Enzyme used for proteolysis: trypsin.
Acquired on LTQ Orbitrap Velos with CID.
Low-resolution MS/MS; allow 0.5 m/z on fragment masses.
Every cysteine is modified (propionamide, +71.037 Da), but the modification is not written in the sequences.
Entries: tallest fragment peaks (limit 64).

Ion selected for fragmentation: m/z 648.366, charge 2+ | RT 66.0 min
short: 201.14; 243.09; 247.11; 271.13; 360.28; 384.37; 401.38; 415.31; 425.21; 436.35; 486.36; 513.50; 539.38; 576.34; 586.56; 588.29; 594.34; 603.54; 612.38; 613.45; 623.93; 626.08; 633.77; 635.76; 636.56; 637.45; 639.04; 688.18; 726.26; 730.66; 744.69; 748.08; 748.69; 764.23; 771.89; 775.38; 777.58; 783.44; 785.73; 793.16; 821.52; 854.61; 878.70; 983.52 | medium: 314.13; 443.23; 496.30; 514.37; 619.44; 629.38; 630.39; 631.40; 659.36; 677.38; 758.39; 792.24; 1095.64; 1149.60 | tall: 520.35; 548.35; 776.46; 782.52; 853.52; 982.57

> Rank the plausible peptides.
SILEAYVPYLK - 99%

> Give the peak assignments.
201.14: b2+, 314.13: b3+, 415.31: a4+, 425.21: b4-H2O+, 443.23: b4+, 486.36: a5+, 496.30: b5-H2O+, 514.37: b5+, 520.35: y4+, 548.35: y9++, 619.44: y5+, 659.36: b6-H2O+, 677.38: b6+, 758.39: b7-H2O+, 776.46: b7+, 777.58: b7+ isotope, 782.52: y6+, 783.44: y6+ isotope, 853.52: y7+, 854.61: y7+ isotope, 982.57: y8+, 983.52: y8+ isotope, 1095.64: y9+, 1149.60: b10+

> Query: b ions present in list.
b2, b3, b4, b5, b6, b7 and b10.

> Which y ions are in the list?
y4, y5, y6, y7, y8 and y9.

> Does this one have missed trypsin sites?
Zero missed sites.

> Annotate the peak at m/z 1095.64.
m/z 1095.64 is due to y9+, that is, the last 9 residues (LEAYVPYLK), charge 1+.